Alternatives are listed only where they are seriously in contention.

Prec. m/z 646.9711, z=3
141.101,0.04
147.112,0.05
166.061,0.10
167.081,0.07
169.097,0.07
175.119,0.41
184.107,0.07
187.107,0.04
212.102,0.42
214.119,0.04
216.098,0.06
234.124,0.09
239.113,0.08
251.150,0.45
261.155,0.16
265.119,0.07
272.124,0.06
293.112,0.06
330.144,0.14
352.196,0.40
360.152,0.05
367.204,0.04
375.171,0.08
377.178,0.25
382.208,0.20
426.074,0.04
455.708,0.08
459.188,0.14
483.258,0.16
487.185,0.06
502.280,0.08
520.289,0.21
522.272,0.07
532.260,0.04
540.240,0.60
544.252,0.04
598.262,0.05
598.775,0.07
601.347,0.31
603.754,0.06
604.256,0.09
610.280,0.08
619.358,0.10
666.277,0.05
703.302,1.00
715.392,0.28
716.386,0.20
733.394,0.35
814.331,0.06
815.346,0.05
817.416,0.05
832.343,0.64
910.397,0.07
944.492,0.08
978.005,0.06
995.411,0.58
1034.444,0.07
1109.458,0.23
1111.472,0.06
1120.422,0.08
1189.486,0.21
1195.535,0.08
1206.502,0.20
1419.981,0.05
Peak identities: 175.119 -> y1 +R, 377.178 -> y3 +SD, 540.240 -> y4 +Y, 703.302 -> y5 +Y, 832.343 -> y6 +E, 995.411 -> y7 +Y, 1109.458 -> y8 +N, 1206.502 -> y9 +P, 603.754 -> y9++, 251.150 -> b2 +IH, 352.196 -> b3 +T, 520.289 -> b5 +PA, 619.358 -> b6 +V, 733.394 -> b7 +N, 367.204 -> b7++, 944.492 -> b9 +PN, 360.152 -> y3-NH3, 814.331 -> y6-H2O, 1189.486 -> y9-NH3, 502.280 -> b5-H2O, 601.347 -> b6-H2O, 715.392 -> b7-H2O, 141.101 -> internal PA-CO, 169.097 -> internal PA, 184.107 -> internal NP-CO, 212.102 -> internal NP, 214.119 -> internal VN, 239.113 -> internal HT, 265.119 -> internal YE-CO, 293.112 -> internal YE, 382.208 -> internal PAVN
Assignment: IHTPAVNPNYEYYSDR (prob. 0.99)
Modified residues: none | Chemical formula: C87H123N23O28 | Calculated mass: 1937.8908 Da | Error: +0.4 ppm | Bonds covered: 12 of 15 | Species: Bdellovibrio bacteriovorus | Precursor neutral mass: 1937.891 Da | Order taken from the database: I1-H2, P4-A5, S14-D15

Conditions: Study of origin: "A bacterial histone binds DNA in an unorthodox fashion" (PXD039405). Experimental condition: organism: Bdellovibrio bacteriovorus; material: cells; extract: whole cell extract; method: Q Exactive, HCD, 120 min gradient. Enzymatic digestion was performed using trypsin. The data were collected using HCD fragmentation.